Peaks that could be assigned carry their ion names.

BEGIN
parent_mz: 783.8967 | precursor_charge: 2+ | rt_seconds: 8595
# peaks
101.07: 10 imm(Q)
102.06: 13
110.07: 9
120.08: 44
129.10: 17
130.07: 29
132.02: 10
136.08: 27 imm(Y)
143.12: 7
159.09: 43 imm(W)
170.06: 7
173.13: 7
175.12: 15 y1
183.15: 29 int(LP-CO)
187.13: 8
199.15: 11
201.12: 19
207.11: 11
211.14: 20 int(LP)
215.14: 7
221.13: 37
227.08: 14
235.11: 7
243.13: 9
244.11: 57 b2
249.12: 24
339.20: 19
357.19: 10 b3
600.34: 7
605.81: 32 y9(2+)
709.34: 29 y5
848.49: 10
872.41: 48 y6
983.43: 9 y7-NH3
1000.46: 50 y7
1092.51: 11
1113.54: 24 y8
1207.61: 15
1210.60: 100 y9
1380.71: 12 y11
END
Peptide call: WGLPLQYGWQYR
Conf.: 99%
Formula: C77H103N19O17 | Precursor error: +0.6 ppm | Explained intensity: 59% | Bond coverage: 8 of 11 | Source protein: Protein LEG1 homolog (LEG1, Q6P5S2) | Residues: 88-99 | Protein's organism: Homo sapiens | Specificity: one end was not made by the enzyme | Order not shown by the fragments: G8-Y11

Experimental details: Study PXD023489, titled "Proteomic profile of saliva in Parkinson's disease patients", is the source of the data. The origin of the sample is Homo sapiens. Proteins were subjected to digestion with trypsin. MS used: Q Exactive.